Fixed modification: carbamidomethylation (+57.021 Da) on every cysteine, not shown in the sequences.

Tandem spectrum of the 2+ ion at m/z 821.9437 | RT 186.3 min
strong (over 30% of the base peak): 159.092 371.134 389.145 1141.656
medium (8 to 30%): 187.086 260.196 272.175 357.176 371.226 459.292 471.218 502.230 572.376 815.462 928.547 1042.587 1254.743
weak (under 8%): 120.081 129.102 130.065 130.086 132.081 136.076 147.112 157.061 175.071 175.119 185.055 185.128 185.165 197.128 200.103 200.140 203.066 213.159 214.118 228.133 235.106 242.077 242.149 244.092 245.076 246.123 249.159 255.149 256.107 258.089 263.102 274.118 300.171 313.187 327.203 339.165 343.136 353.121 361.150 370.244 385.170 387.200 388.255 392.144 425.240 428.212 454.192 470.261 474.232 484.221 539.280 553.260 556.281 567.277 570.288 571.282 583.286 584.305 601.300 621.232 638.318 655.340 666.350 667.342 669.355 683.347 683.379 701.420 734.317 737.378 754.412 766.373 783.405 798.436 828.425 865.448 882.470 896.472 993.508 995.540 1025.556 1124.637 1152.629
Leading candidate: DSWIVNLNEIAQLK
Chance of being right: 99%
Modified residues: none; Monoisotopic mass: 1641.8726 Da; Protein's organism: Schistosoma mansoni; Neutral mass: 1641.873 Da; Order not fixed by the main ion series: D1-S2
Ion assignments: 129.102 [y1-H2O]; 130.086 [y1-NH3]; 147.112 [y1]; 159.092 [imm. W]; 175.071 [a2]; 185.055 [b2-H2O]; 185.128 [internal IA]; 185.165 [internal IV-CO]; 200.103 [internal AQ]; 200.140 [internal NL-CO]; 203.066 [b2]; 213.159 [internal IV]; 214.118 [internal VN]; 228.133 [internal NL]; 242.149 [internal QL]; 244.092 [internal NE]; 246.123 [internal SW-CO]; 256.107 [internal SW-H2O]; 260.196 [y2]; 272.175 [internal WI-CO]; 274.118 [internal SW]; 300.171 [internal WI]; 313.187 [internal IAQ]; 327.203 [internal IVN]; 339.165 [internal LNE-H2O]; 357.176 [internal LNE]; 361.150 [a3]; 370.244 [y3-H2O]; 371.134 [b3-H2O]; 371.226 [y3-NH3]; 387.200 [internal SWI]; 388.255 [y3]; 389.145 [b3]; 428.212 [internal NEIA]; 459.292 [y4]; 470.261 [internal LNEI]; 471.218 [internal NLNE]; 474.232 [a4]; 484.221 [b4-H2O]; 502.230 [b4]; 572.376 [y5]; 583.286 [b5-H2O]; 601.300 [b5]; 701.420 [y6]; 798.436 [y7-NH3]; 815.462 [y7]; 828.425 [b7]; 928.547 [y8]; 1025.556 [y9-NH3]; 1042.587 [y9]; 1124.637 [y10-NH3]; 1141.656 [y10]; 1254.743 [y11]

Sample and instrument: The sample material stems from Schistosoma mansoni. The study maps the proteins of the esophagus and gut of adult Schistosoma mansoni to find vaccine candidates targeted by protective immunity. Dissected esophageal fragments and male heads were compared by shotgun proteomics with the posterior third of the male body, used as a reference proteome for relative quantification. Experimental condition: material: male posterior third (back end); time: adult, 45 days after mouse infection; sex: male. Proteolytic enzyme: trypsin.